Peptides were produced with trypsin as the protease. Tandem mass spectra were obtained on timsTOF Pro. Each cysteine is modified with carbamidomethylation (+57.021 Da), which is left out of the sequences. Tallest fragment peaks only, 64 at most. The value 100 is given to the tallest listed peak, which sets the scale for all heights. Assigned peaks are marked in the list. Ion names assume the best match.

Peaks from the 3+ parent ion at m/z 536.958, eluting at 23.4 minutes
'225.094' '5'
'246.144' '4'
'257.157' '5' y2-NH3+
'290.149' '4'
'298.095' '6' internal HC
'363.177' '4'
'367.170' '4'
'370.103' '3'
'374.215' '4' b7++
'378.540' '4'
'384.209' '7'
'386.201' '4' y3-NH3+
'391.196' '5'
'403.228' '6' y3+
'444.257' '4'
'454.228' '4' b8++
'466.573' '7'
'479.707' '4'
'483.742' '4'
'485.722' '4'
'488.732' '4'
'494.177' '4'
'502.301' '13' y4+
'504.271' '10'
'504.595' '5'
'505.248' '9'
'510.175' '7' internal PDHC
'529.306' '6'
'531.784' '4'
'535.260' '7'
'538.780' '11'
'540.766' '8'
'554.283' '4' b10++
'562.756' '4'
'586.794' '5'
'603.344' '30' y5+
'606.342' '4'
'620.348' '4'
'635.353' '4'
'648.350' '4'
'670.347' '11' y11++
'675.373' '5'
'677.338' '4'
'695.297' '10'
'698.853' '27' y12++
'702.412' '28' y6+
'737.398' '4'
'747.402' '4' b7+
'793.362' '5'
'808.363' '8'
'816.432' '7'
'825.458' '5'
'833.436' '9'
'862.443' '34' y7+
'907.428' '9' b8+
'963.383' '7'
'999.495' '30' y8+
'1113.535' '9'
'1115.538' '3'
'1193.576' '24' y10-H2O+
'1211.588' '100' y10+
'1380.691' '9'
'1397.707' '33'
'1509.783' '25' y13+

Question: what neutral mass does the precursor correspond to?
1607.852 Da, from (m/z − 1.00728) × 3.

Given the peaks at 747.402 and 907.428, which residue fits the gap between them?
Subtraction gives 160.026, which matches the residue mass of cysteine (C) with carbamidomethylation (160.031).

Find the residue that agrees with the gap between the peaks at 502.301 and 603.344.
The gap amounts to 101.043; the matching residue is threonine (T) at residue mass 101.048.

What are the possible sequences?
1. VLGKPDHCVTVEVR | confident

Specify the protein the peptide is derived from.
Xanthine dehydrogenase large subunit (CCNA_02701, A0A0H3CAI4), residues 223 to 236.

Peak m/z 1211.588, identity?
The identity of the m/z 1211.588 peak is y10+: the last 10 residues (PDHCVTVEVR), charge 1+.

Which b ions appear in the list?
b7, b8 and b10.

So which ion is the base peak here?
Ion: y10+. m/z: 1211.588. Corresponds to the last 10 residues (PDHCVTVEVR), charge 1+.